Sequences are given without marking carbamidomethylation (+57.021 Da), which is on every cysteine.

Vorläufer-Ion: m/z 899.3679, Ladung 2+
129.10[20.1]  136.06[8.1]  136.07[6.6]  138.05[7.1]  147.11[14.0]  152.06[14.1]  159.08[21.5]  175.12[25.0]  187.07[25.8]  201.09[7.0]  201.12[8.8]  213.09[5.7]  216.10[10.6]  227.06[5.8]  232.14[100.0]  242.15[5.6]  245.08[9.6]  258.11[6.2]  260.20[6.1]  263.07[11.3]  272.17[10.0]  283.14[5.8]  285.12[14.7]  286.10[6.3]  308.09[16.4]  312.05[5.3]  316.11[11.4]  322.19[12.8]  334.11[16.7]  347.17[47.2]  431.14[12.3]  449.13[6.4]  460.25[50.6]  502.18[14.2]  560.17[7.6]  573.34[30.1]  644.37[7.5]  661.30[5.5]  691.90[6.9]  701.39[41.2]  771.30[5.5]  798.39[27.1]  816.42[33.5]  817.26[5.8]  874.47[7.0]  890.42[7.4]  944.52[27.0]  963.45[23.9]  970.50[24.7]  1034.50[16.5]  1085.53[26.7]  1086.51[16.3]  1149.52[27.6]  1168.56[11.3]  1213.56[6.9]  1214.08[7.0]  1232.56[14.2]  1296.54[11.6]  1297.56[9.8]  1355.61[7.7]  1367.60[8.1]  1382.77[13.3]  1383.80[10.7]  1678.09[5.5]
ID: DAEDAM[Oxidation]DAM[Oxidation]DGALLDGR (0.50); or DAEDAM[Oxidation]DAM[Oxidation]DGAILDGR (0.50)
The sequence fits with Ile and with Leu.
Explained peaks under the best match:
  232.14 y2+
  460.25 y4+
  347.17 y3+
  701.39 y7+
  816.42 y8+
  573.34 y5+
  1149.52 y11+
  1085.53 y11-CH4SO+
  187.07 b2+
  175.12 y1+
  970.50 y10-CH4SO+
  963.45 y9+
  159.08 a2+
  334.11 DAM[Oxidation] internal
  1034.50 y10+
  502.18 b5+
  1232.56 y12-CH4SO+
  431.14 b4+
  1296.54 y12+
  316.11 b3+
  263.07 M[Oxidation]D internal
  245.08 ED internal
  1367.60 y13+
  644.37 y6+
  201.09 AE internal
  449.13 DAM[Oxidation]D internal
  227.06 ED-H2O internal
  817.26 b8-H2O+
  242.15 GAL internal

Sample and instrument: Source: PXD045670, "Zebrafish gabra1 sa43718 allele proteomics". The biological source of the sample is Danio rerio. Proteomics of whole brain homogenates from zebrafish larvae carrying the gabra1 sa43718 nonsense allele compared with wildtype siblings. Pools of nine brains per genotype with two biological replicates were analysed to find proteins with abnormal expression after loss of gabra1 function. Conditions of this sample: material: whole brain homogenate. The peptides come from proteins digested with trypsin. Spectra from Q Exactive.